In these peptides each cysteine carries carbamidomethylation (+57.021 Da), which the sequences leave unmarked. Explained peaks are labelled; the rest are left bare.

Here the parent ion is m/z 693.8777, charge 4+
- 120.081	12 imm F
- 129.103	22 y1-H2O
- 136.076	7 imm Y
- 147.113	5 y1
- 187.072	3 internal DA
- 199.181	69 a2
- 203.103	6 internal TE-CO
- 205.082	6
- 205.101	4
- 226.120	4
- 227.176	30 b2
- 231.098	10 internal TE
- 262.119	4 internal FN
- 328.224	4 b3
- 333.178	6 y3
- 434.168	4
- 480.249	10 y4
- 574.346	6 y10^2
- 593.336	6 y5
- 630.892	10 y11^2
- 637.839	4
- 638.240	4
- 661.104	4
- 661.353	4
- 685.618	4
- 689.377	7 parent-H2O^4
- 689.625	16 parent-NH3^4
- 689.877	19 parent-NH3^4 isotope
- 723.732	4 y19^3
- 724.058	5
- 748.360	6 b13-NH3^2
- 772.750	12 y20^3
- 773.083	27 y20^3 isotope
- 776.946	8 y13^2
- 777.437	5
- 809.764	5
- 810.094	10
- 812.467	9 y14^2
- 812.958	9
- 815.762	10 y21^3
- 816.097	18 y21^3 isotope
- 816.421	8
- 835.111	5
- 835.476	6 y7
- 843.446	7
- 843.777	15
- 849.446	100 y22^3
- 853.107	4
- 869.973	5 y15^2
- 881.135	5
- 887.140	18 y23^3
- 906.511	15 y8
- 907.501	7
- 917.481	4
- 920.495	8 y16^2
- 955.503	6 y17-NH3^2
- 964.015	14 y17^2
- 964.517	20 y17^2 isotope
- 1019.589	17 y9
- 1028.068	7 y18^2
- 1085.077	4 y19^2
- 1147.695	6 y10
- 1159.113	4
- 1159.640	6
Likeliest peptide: LLTEFNKSTDAYELKIANKLFGEK
Assignment confidence: firm, 99%
Also possible: nothing close
Modified residues: none; Elemental formula: C127H202N30O39; Calculated monoisotopic mass: 2771.4745 Da; Precursor mass error: +2.6 ppm; Share of listed intensity explained: 81%; Measured neutral mass: 2771.482 Da

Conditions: Organism of origin: Homo sapiens. The proteins had been digested by trypsin. The technique used to fragment the peptides was HCD.